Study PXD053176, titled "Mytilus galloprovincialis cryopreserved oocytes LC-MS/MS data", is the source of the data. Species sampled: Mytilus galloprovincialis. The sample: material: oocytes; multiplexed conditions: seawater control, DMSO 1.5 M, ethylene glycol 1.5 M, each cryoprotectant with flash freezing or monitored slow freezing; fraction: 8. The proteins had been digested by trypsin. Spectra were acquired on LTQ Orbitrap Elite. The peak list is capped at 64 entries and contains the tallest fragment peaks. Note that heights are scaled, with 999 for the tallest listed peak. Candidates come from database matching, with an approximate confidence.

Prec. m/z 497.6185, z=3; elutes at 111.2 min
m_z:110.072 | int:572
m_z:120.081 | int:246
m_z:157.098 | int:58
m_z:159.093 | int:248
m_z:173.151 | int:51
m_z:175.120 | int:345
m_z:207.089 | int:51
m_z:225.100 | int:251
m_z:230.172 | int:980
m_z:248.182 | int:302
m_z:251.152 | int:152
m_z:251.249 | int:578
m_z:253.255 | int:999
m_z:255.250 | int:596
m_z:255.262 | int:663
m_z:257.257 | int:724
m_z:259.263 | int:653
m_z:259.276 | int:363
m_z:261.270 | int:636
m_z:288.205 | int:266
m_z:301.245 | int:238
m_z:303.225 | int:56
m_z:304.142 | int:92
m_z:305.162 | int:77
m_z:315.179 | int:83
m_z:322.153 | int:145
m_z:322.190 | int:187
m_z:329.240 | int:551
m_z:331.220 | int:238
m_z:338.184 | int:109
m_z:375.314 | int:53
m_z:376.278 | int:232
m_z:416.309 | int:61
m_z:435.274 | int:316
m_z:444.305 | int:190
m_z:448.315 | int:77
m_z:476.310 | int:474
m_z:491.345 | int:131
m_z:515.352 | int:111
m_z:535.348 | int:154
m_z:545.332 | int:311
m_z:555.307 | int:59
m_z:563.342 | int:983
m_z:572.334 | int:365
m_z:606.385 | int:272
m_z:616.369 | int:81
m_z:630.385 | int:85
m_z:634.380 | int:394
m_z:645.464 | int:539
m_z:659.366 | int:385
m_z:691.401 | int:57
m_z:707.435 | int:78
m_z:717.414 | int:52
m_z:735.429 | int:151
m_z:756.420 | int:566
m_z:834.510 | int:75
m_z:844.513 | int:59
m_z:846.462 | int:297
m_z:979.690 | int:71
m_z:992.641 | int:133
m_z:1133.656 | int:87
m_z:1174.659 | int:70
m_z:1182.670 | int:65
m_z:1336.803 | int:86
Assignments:
y1 +R 175.12
y2 +F 322.19
y3 +L 435.27
y4 +H 572.33
y5 +S 659.37
y6 +P 756.42
b1 +[+229.1629]-V 329.24
b2 +F 476.31
b3 +S 563.34
b4 +A 634.38
b5 +T 735.43
y2-NH3 305.16
y4-NH3 555.31
b3-H2O 545.33
b4-H2O 616.37
b5-H2O 717.41
a1 301.25
a2 448.32
a3 535.35
a4 606.39
a5 707.44
PSH-H2O internal 304.14
PSH internal 322.15
SHL internal 338.18
imm H 110.07
imm F 120.08
cleaved tag 230.17
Peptide: [+229.1629]-VFSATPSHLFR
Confidence: 99%
Modifications: a TMT 6/10/11-plex tag on the N-terminus; Error: +6.2 ppm; Measured neutral mass: 1489.834 Da; Stretches of unproven order: none